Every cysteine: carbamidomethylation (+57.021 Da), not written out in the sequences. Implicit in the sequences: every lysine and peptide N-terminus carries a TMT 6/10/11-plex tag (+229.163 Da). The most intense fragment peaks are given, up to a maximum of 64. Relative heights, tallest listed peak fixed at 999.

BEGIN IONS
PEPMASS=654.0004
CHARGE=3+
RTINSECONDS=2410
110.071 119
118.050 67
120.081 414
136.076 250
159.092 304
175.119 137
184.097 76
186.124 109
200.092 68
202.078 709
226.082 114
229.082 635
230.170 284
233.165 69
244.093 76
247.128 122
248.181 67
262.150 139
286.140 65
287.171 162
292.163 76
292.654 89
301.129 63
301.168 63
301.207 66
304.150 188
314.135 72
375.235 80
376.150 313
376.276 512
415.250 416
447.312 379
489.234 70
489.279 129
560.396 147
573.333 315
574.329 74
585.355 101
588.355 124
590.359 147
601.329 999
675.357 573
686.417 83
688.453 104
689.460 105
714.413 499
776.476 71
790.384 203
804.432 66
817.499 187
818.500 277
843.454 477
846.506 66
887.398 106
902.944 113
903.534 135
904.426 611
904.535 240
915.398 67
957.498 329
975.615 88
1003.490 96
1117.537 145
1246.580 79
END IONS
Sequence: ANWLENVNDWNLSR
P(correct): 0.70
Also possible: ANWIENVNDWNLSR (0.30)
Measured neutral mass: 1958.979 Da
Fragment ions under the best match: 159.092 (imm(W)); 175.119 (y1); 226.082 (int EN-H2O); 230.170 (intact tag); 244.093 (int EN); 262.150 (y2); 301.129 (int NW); 301.207 (b1); 375.235 (y3); 415.250 (b2); 489.279 (y4); 573.333 (a3); 601.329 (b3); 675.357 (y5); 686.417 (a4); 714.413 (b4); 790.384 (y6); 843.454 (b5); 887.398 (y7-NH3); 904.426 (y7); 957.498 (b6); 1003.490 (y8); 1117.537 (y9); 1246.580 (y10)

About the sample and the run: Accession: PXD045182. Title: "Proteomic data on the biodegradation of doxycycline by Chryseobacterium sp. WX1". Biological source: Chryseobacterium sp. P567. A doxycycline-degrading bacterium, Chryseobacterium sp. WX1, was studied to understand the molecular basis of doxycycline degradation. Cells were grown in triplicate in degradation medium with or without doxycycline (50 mg/L) for 24 h, and proteomes were compared by TMT-labelled quantitative proteomics, with the pooled TMT sample fractionated into 14 runs. The sample: strain: WX1; material: cells; time: 24 h; medium: doxycycline degradation medium. Protease used: trypsin. Run on Orbitrap Exploris 480, fragmented with HCD.